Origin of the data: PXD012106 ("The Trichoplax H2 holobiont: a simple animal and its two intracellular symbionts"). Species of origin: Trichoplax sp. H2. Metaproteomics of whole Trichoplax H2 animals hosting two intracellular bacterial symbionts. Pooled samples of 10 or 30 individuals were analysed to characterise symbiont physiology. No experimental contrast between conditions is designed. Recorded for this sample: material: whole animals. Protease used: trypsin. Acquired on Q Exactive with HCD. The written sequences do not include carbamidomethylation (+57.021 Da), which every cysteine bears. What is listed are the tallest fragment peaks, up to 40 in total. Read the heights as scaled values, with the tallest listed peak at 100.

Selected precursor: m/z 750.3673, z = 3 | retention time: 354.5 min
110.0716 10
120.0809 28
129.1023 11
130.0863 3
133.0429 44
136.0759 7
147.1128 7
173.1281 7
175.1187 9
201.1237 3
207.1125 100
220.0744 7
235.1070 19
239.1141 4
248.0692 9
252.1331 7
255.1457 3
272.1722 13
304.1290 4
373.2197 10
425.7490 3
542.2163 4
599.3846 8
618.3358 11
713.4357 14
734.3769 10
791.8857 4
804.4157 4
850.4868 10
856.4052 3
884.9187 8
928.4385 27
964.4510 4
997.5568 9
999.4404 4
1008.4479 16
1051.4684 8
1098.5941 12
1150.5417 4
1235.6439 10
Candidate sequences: {"FSPNQSDPLIVSCGWDSLVK": "90%"}
Modifications: only the fixed ones
Calculated mass: 2248.0834 Da
Mass error: -1.5 ppm
Intensity explained: 49%
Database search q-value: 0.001
From protein: Small ribosomal subunit protein RACK1 (TRIADDRAFT_37621, B3RW27)
Neutral mass: 2248.080 Da
Peak identities:
110.0716 10 ?
120.0809 28 imm F
129.1023 11 y1-H2O+
130.0863 3 y1-NH3+
133.0429 44 imm C(cam)
136.0759 7 ?
147.1128 7 y1+
173.1281 7 ?
175.1187 9 ?
201.1237 3 ?
207.1125 100 a2+
220.0744 7 ?
235.1070 19 b2+
239.1141 4 ?
248.0692 9 ?
252.1331 7 ?
255.1457 3 ?
272.1722 13 ?
304.1290 4 ?
373.2197 10 ?
425.7490 3 ?
542.2163 4 PNQSD internal
599.3846 8 ?
618.3358 11 ?
713.4357 14 ?
734.3769 10 ?
791.8857 4 ?
804.4157 4 y7+
850.4868 10 ?
856.4052 3 ?
884.9187 8 ?
928.4385 27 ?
964.4510 4 y8+
997.5568 9 ?
999.4404 4 ?
1008.4479 16 ?
1051.4684 8 y9+
1098.5941 12 ?
1150.5417 4 y10+
1235.6439 10 ?